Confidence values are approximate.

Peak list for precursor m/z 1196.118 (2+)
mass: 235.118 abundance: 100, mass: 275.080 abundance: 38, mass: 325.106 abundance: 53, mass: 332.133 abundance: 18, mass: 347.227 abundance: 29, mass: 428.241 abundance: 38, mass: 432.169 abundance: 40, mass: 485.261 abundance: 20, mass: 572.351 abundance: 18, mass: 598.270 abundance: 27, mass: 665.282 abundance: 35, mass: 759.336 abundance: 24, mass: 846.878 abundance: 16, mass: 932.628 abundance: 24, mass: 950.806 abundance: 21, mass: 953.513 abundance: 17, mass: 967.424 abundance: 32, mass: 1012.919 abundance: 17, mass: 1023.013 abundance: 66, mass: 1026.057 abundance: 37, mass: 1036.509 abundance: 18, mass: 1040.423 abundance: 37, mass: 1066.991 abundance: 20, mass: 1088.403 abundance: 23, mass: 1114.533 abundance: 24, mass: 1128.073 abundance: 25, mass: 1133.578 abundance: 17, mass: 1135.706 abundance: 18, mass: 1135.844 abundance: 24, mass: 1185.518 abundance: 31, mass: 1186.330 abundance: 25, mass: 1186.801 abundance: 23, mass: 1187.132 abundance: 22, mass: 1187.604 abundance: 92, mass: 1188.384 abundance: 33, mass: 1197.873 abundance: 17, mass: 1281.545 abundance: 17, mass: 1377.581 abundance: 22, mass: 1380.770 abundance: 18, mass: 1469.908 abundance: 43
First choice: HPDSDLNPILAVGNC[+57.0215]TLNLLSK (confidence 60%)
Identified fragments:
mass: 235.118 abundance: 100 id: b(2), mass: 275.080 abundance: 38 id: none, mass: 325.106 abundance: 53 id: none, mass: 332.133 abundance: 18 id: b(3)-H2O, mass: 347.227 abundance: 29 id: y(3), mass: 428.241 abundance: 38 id: none, mass: 432.169 abundance: 40 id: none, mass: 485.261 abundance: 20 id: none, mass: 572.351 abundance: 18 id: none, mass: 598.270 abundance: 27 id: none, mass: 665.282 abundance: 35 id: b(6), mass: 759.336 abundance: 24 id: none, mass: 846.878 abundance: 16 id: none, mass: 932.628 abundance: 24 id: none, mass: 950.806 abundance: 21 id: none, mass: 953.513 abundance: 17 id: none, mass: 967.424 abundance: 32 id: none, mass: 1012.919 abundance: 17 id: none, mass: 1023.013 abundance: 66 id: b(19)²⁺, mass: 1026.057 abundance: 37 id: none, mass: 1036.509 abundance: 18 id: none, mass: 1040.423 abundance: 37 id: none, mass: 1066.991 abundance: 20 id: none, mass: 1088.403 abundance: 23 id: none, mass: 1114.533 abundance: 24 id: b(21)-NH3²⁺, mass: 1128.073 abundance: 25 id: none, mass: 1133.578 abundance: 17 id: none, mass: 1135.706 abundance: 18 id: none, mass: 1135.844 abundance: 24 id: none, mass: 1185.518 abundance: 31 id: none, mass: 1186.330 abundance: 25 id: none, mass: 1186.801 abundance: 23 id: none, mass: 1187.132 abundance: 22 id: precursor-H2O²⁺, mass: 1187.604 abundance: 92 id: precursor-NH3²⁺, mass: 1188.384 abundance: 33 id: none, mass: 1197.873 abundance: 17 id: none, mass: 1281.545 abundance: 17 id: none, mass: 1377.581 abundance: 22 id: none, mass: 1380.770 abundance: 18 id: none, mass: 1469.908 abundance: 43 id: none

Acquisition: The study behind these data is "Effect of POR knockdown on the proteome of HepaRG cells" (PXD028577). Species sampled: Homo sapiens. Experimental condition: strain: HepaRG; material: differentiated HepaRG cells. Protease for the digest: trypsin. The mass spectrometer used for acquisition was 6550 iFunnel Q-TOF LC/MS.